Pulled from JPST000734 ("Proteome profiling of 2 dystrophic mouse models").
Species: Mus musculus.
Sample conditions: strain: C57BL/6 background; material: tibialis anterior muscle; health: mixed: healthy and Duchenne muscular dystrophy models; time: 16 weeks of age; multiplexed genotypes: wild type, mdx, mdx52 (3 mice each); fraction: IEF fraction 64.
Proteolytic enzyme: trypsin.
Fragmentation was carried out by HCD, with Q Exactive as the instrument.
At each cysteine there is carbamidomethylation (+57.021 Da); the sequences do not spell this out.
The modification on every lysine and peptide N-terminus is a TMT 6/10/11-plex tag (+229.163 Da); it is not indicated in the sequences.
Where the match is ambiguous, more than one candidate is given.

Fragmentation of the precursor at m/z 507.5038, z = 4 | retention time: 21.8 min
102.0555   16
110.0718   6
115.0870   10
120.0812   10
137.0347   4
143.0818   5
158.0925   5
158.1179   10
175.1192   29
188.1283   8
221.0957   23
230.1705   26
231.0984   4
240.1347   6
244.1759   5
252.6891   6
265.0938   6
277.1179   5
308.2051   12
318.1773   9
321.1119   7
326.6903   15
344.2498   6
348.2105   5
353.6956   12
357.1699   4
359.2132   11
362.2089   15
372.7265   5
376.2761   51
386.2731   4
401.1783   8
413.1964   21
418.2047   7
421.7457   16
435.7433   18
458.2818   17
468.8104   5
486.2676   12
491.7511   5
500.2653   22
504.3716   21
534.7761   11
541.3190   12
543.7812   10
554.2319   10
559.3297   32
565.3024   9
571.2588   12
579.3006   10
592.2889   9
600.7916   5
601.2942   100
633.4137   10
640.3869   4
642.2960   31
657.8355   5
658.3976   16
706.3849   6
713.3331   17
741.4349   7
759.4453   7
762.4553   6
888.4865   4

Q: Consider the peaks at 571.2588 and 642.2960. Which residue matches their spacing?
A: A residue mass of 71.0371, that of alanine (A), matches the observed gap of 71.0372.

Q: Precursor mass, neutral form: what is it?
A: Subtract 1.00728 from the m/z and multiply the result by 4: 2025.986 Da.

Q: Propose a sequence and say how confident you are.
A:
1. RHEAFESDLAAH(+15.99)QDR (confidence 90%)

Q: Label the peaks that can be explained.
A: b(8)++ (601.29) | y(5) (642.30) | y(1) (175.12) | tag ion (230.17) | b(6)++ (500.27) | b(5)++ (435.74) | y(6) (713.33) | imm(E) (102.06) | b(3)++ (326.69) | b(4)++ (362.21) | b(4)-NH3++ (353.70) | y(4) (571.26) | b(7)-H2O++ (534.78) | imm(F) (120.08) | b(7)++ (543.78) | y(4)-NH3 (554.23) | int AA-CO (115.09) | b(8)-H2O++ (592.29) | b(3)-NH3++ (318.18) | y(3)-NH3 (401.18) | y(3) (418.20) | imm(H) (110.07) | b(4)-NH3 (706.38) | b(6)-NH3++ (491.75) | y(1)-NH3 (158.09) | int AA (143.08) | b(9)++ (657.84) | int FE (277.12) | y(6)++ (357.17) | b(1) (386.27)

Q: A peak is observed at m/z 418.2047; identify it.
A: The peak at m/z 418.2047 is y(3): the last 3 residues (QDR), charge 1+.

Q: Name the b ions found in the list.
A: b1, b3, b4, b5, b6, b7, b8 and b9.